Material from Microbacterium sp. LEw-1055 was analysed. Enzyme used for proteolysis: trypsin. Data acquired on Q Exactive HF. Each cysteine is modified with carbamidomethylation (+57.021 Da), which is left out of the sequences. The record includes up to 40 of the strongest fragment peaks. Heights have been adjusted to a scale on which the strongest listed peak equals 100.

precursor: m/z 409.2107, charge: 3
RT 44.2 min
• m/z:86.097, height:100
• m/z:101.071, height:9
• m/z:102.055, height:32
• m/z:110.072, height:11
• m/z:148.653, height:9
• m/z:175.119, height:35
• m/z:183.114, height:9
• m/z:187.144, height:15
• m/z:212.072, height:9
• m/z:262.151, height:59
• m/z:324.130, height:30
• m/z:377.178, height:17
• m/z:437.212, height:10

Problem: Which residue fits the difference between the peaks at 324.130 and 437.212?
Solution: Peak-to-peak difference 113.082; matches leucine or isoleucine (L/I), residue mass 113.084.

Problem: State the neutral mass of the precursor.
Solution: It is 1224.610 Da, since (m/z − 1.00728) × 3 gives that value.

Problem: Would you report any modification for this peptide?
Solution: None.

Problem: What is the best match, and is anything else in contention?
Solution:
- GHELLAEVDSR (99%)

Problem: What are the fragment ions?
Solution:
- 86.097: L/I immonium
- 262.151: y2
- 175.119: y1
- 102.055: E immonium
- 324.130: b3
- 377.178: y3
- 110.072: H immonium
- 437.212: b4

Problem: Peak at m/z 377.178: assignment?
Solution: m/z 377.178 is identified as y3, representing the last 3 residues (DSR), charge 1+.

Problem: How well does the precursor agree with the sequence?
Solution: The m/z calculates to 409.2106, so the error is +0.3 ppm.

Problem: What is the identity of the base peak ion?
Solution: mz=86.097; ion=L/I immonium; description=the immonium ion of leucine or isoleucine